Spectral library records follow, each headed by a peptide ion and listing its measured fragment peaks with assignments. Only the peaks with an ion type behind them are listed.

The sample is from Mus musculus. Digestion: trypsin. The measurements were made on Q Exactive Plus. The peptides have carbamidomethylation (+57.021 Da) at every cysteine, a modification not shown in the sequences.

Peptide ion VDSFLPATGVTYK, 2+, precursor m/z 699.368
mass=120.081; int=362; assignment=imm. F
mass=129.102; int=269; assignment=y1-H2O
mass=130.086; int=55; assignment=y1-NH3
mass=136.076; int=358; assignment=imm. Y
mass=141.102; int=37; assignment=int(PA-CO)
mass=147.112; int=219; assignment=y1
mass=169.097; int=47; assignment=int(PA)
mass=173.129; int=35; assignment=int(VT-CO)
mass=187.107; int=61; assignment=a2
mass=201.123; int=39; assignment=int(VT)
mass=207.112; int=48; assignment=int(SF-CO)
mass=215.102; int=201; assignment=b2
mass=235.108; int=75; assignment=int(SF)
mass=261.159; int=39; assignment=int(FL)
mass=270.144; int=38; assignment=int(PAT)
mass=284.123; int=166; assignment=b3-H2O
mass=302.135; int=63; assignment=b3
mass=332.124; int=236; assignment=int(DSF-H2O)
mass=350.134; int=183; assignment=int(DSF)
mass=411.223; int=131; assignment=y3
mass=421.208; int=61; assignment=int(GVTY)
mass=426.234; int=66; assignment=int(PATGV)
mass=431.192; int=64; assignment=b4-H2O
mass=463.219; int=123; assignment=int(DSFL)
mass=567.313; int=42; assignment=y5
mass=668.361; int=44; assignment=y6
mass=836.447; int=999; assignment=y8
mass=949.530; int=74; assignment=y9
P(correct): 99%

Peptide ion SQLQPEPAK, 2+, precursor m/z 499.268
mass=70.066; int=131; assignment=imm. P
mass=84.045; int=66; assignment=imm. E-H2O
mass=84.081; int=131; assignment=imm. K-NH3
mass=86.097; int=260; assignment=imm. L/I
mass=101.071; int=68; assignment=imm. Q
mass=102.055; int=70; assignment=imm. E
mass=129.102; int=173; assignment=y1-H2O
mass=130.086; int=62; assignment=y1-NH3
mass=147.113; int=140; assignment=y1
mass=188.103; int=47; assignment=a2
mass=198.087; int=25; assignment=b2-H2O
mass=199.071; int=93; assignment=b2-NH3
mass=216.098; int=999; assignment=b2
mass=218.149; int=25; assignment=y2
mass=227.101; int=81; assignment=int(PE)
mass=242.150; int=106; assignment=int(QL)
mass=297.192; int=48; assignment=y3-H2O
mass=315.202; int=638; assignment=y3
mass=329.180; int=167; assignment=b3
mass=395.193; int=52; assignment=int(PEPA)
mass=444.249; int=38; assignment=y4
mass=523.282; int=23; assignment=y5-H2O
mass=541.297; int=814; assignment=y5
mass=651.347; int=85; assignment=y6-H2O
mass=652.330; int=272; assignment=y6-NH3
mass=669.357; int=62; assignment=y6
mass=782.440; int=308; assignment=y7
P(correct): 99%

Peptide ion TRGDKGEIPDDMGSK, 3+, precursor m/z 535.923
mass=129.102; int=295; assignment=y1-H2O
mass=130.087; int=116; assignment=y1-NH3
mass=147.112; int=171; assignment=y1
mass=158.092; int=67; assignment=b3^2
mass=159.076; int=43; assignment=int(GE-CO)
mass=185.092; int=55; assignment=int(PD-CO)
mass=187.071; int=44; assignment=int(GE)
mass=213.086; int=57; assignment=int(PD)
mass=234.144; int=61; assignment=y2
mass=241.129; int=45; assignment=b2-NH3
mass=291.166; int=72; assignment=y3
mass=299.160; int=39; assignment=b6-H2O^2
mass=328.113; int=170; assignment=int(PDD)
mass=363.679; int=27; assignment=b7-H2O^2
mass=372.686; int=116; assignment=b7^2
mass=375.160; int=183; assignment=y7^2
mass=422.206; int=202; assignment=y4
mass=429.227; int=86; assignment=b8^2
mass=430.203; int=160; assignment=b4
mass=519.219; int=67; assignment=y5-H2O
mass=558.299; int=90; assignment=b5
mass=615.318; int=25; assignment=b6
mass=652.255; int=105; assignment=y6
mass=716.371; int=92; assignment=a7
mass=731.298; int=54; assignment=y7-H2O
mass=744.363; int=370; assignment=b7
mass=749.312; int=999; assignment=y7
mass=829.449; int=86; assignment=a8
mass=857.445; int=98; assignment=b8
mass=862.395; int=54; assignment=y8
P(correct): 99%

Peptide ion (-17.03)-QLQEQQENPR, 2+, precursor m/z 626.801
mass=101.071; int=577; assignment=imm. Q
mass=102.055; int=111; assignment=imm. E
mass=175.119; int=448; assignment=y1
mass=197.127; int=238; assignment=a2
mass=225.120; int=94; assignment=b2
mass=272.171; int=999; assignment=y2
mass=353.181; int=371; assignment=b3
mass=386.215; int=247; assignment=y3
mass=515.253; int=233; assignment=y4
mass=643.312; int=485; assignment=y5
mass=754.350; int=82; assignment=y6-NH3
mass=771.381; int=238; assignment=y6
mass=900.413; int=292; assignment=y7
P(correct): 99%

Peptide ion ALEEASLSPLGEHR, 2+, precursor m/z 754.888
mass=157.133; int=521; assignment=a2
mass=158.092; int=63; assignment=y1-NH3
mass=175.119; int=326; assignment=y1
mass=185.128; int=496; assignment=b2
mass=201.123; int=92; assignment=int(SL)
mass=215.139; int=57; assignment=int(LE-CO)
mass=243.134; int=72; assignment=int(LE)
mass=259.092; int=208; assignment=int(EE)
mass=312.177; int=277; assignment=y2
mass=314.169; int=250; assignment=b3
mass=330.130; int=210; assignment=int(EEA)
mass=443.210; int=99; assignment=b4
mass=498.239; int=83; assignment=y4
mass=708.377; int=999; assignment=y6
mass=795.412; int=910; assignment=y7
mass=908.491; int=403; assignment=y8
mass=995.526; int=757; assignment=y9
mass=1066.566; int=381; assignment=y10
mass=1195.606; int=260; assignment=y11
mass=1324.635; int=92; assignment=y12
P(correct): 99%